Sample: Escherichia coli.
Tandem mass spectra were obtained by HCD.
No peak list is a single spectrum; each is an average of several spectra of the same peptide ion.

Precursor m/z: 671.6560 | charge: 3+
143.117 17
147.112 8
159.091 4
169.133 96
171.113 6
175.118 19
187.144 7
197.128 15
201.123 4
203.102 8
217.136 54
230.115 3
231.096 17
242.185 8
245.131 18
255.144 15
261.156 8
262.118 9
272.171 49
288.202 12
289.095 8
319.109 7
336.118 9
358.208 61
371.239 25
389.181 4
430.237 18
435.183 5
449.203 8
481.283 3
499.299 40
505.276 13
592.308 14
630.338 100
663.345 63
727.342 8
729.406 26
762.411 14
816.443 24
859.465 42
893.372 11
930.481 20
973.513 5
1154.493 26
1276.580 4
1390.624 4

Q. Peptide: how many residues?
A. 18 amino acid residues.

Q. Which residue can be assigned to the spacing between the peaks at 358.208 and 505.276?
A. The gap equals 147.068 and corresponds to phenylalanine (F), which has a residue mass of 147.068.

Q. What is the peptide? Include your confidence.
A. VN[Deamidated]GYIC[Carbamidomethyl]QGFNPVASFPNK [0.99]

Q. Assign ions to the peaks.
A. 663.345 is y6, 358.208 is y3, 859.465 is y8, 1154.493 is b10, 430.237 is y8++, 762.411 is y7, 592.308 is y5, 505.276 is y4, 893.372 is b8, 336.118 is int(N[Deamidated]GY), 261.156 is y2, 449.203 is int(N[Deamidated]GYI), 147.112 is y1, 435.183 is b4, 973.513 is y9

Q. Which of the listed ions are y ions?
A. y1, y2, y3, y4, y5, y6, y7, y8 and y9.

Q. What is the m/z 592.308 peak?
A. That peak, m/z 592.308, is y5: the last 5 residues (SFPNK), charge 1+.